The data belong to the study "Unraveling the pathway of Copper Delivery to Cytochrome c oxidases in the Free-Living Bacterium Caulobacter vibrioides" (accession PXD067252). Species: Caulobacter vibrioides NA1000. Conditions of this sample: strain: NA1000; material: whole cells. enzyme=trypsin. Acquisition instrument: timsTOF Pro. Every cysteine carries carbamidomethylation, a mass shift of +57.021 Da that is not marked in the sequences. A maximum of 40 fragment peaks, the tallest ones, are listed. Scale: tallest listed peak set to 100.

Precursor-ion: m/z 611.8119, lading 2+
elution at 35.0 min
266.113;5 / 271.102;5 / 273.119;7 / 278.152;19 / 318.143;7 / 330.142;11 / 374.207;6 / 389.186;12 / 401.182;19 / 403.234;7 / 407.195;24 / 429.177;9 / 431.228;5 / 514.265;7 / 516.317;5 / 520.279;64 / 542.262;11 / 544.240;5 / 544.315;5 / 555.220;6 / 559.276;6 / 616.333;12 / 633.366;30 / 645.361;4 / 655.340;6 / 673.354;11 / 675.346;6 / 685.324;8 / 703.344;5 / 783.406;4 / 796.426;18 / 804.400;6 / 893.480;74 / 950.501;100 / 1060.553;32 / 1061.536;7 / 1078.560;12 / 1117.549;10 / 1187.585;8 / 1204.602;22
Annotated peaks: 273.119 b3 | 278.152 y2 | 318.143 internal-GPY | 330.142 b4 | 374.207 internal-PYI | 389.186 y3-H2O | 407.195 y3 | 431.228 internal-GPYI | 520.279 y4 | 616.333 y5-NH3 | 633.366 y5 | 675.346 a7 | 685.324 b7-H2O | 703.344 b7 | 796.426 y6 | 893.480 y7 | 950.501 y8 | 1060.553 y9-H2O | 1061.536 y9-NH3 | 1078.560 y9
Suggested sequence: SGQGPYILEMK - secure, 99%
PTMs: none; Calculated mass: 1221.6064 Da; Error: +2.4 ppm; Protein match: Pyruvate dehydrogenase E1 component subunit alpha (pdhA, A0A0H3C8U6); Location: 246-256; Taxon: Caulobacter vibrioides